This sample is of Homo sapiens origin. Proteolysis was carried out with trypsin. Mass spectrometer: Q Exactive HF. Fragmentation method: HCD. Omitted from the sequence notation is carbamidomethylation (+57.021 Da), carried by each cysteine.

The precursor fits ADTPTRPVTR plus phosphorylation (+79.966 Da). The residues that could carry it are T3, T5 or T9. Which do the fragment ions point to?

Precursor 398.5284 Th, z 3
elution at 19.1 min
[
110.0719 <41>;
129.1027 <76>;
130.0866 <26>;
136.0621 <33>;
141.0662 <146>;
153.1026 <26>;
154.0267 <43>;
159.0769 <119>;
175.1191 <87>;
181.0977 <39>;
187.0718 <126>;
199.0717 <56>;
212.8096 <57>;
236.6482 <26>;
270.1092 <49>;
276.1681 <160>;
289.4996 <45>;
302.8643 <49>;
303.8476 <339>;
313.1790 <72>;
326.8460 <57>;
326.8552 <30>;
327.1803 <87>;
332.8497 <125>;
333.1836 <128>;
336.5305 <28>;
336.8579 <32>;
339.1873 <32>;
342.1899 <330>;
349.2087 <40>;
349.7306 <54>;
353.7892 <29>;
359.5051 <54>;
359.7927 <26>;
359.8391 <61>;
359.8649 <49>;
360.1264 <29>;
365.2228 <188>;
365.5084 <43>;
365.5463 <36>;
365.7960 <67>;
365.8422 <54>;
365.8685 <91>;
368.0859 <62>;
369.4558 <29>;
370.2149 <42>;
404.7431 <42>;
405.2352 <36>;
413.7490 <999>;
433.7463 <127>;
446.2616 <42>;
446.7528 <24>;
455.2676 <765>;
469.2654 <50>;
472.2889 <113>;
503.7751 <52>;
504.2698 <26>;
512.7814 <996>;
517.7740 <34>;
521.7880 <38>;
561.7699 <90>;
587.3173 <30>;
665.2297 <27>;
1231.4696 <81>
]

The fragment evidence, y6^2 at 365.2228, b3 at 368.0859 and y7^2 at 413.7490, agrees with T3 but not with T5. It is T3, and not T9, that fits y2 at 276.1681, y6^2 at 365.2228 and y7^2 at 413.7490. The position is T3, as in ADT(+79.97)PTRPVTR.

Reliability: high
Peak assignments: 159.0769 [a2], 175.1191 [y1], 187.0718 [b2], 236.6482 [y4^2], 270.1092 [b3-98], 276.1681 [y2], 365.2228 [y6^2], 365.8685 [parent-98^3], 368.0859 [b3], 404.7431 [y7-18^2], 405.2352 [y7-17^2], 413.7490 [y7^2], 472.2889 [y4], 512.7814 [y9-98^2], 561.7699 [y9^2]